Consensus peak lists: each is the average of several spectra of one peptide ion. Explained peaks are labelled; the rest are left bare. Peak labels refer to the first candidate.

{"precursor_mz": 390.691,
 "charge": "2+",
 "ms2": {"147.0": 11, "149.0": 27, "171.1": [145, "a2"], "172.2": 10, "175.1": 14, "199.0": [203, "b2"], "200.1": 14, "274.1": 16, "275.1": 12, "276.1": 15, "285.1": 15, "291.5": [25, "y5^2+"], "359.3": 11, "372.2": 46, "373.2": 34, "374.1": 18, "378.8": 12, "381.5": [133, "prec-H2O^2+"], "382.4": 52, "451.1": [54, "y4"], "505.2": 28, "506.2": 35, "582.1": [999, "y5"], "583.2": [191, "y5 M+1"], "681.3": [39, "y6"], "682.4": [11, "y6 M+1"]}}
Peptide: VVMC(cam)SGK
Match probability: 0.99
Molecular formula: C31H57N9O10S2
Monoisotopic mass: 779.3670 Da
Share of listed intensity explained: 83%
Cleavages seen: 3 of 6
Organism: Escherichia coli
Residues the ladder does not order: C4-K7

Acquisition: Sample organism: Escherichia coli. Ion dissociation was performed by CID. MS2 resolution: low (0.5 m/z tolerance).